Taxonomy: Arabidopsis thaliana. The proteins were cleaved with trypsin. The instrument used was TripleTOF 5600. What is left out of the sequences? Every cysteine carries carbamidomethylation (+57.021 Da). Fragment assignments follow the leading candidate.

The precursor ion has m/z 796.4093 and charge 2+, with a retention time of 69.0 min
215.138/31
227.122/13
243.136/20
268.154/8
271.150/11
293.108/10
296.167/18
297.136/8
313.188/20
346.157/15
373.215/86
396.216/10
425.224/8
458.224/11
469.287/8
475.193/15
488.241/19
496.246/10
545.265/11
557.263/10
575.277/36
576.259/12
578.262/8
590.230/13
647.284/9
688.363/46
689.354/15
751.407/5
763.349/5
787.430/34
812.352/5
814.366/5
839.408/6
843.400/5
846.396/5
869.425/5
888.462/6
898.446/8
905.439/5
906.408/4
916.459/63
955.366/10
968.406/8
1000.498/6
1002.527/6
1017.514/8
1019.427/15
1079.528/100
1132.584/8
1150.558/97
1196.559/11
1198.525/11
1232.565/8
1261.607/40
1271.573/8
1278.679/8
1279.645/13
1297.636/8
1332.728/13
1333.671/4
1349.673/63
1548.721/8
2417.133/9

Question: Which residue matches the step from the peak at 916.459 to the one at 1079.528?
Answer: gap=163.069; residue=tyrosine (Y); residue mass=163.063

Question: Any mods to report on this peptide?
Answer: No, none.

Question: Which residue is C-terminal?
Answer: The residue is lysine (K).

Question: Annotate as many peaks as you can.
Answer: a2 215.138, b2 243.136, b3-H2O 296.167, internal LAQ 313.188, y3 373.215, y4 488.241, b5-NH3 496.246, y5-H2O 557.263, y5 575.277, y6 688.363, y7 787.430, y8-H2O 898.446, y8 916.459, b9-NH3 1000.498, b9 1017.514, y9 1079.528, y10-H2O 1132.584, y10 1150.558, y11-NH3 1261.607, y12 1349.673

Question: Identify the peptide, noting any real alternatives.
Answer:
1) ELAQAYEVLSDPEK - 99%

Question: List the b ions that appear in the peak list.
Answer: b2 and b9.